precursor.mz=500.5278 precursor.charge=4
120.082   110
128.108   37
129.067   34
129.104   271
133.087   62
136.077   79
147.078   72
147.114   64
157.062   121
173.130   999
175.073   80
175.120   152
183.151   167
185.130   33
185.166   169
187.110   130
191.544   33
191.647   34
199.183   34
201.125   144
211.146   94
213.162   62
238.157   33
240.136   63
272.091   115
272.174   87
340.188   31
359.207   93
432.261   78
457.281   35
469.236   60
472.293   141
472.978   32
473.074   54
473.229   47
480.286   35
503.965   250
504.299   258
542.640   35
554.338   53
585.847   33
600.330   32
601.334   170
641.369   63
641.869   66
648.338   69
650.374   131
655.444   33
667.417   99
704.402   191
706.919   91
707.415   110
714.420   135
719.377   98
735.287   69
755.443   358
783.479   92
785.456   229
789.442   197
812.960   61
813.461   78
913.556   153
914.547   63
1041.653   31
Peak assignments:
m/z 147.078: int SS-CO
m/z 157.062: int SS-H2O
m/z 173.130: a2
m/z 175.073: int SS
m/z 175.120: y1
m/z 183.151: int PL-CO
m/z 185.130: int AL
m/z 201.125: b2
m/z 211.146: int PL
m/z 272.174: y2
m/z 340.188: int PLE
m/z 359.207: y3
m/z 457.281: y8++
m/z 469.236: int PLEE
m/z 472.293: y4
m/z 503.965: y13+++
m/z 504.299: y13+++ M+1
m/z 585.847: y10++
m/z 600.330: y16+++
m/z 601.334: y5
m/z 641.369: y11-H2O++
m/z 641.869: y11-H2O++ M+1
m/z 650.374: y11++
m/z 706.919: y12++
m/z 707.415: y12++ M+1
m/z 714.420: y6
m/z 755.443: y13++
m/z 785.456: y7
m/z 812.960: y14++
m/z 813.461: y14++ M+1
m/z 913.556: y8
m/z 1041.653: y9
Putative peptide: SISSDPLEEKKALEISPR 99%
Explained intensity: 64%; Bond coverage: 15 of 17; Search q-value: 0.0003; Species: Homo sapiens; Observed mass: 1998.082 Da

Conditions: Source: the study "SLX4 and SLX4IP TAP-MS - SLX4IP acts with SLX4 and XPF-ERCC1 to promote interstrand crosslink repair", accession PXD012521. Taxon: Homo sapiens. Experimental condition: strain: HEK293T; material: cells; treatment: mitomycin C; dose: 100 ng/ml; time: 24 h; extract: tandem affinity purification (streptavidin and S-protein beads). Enzyme used for proteolysis: trypsin. Spectra were recorded on Q Exactive using HCD fragmentation.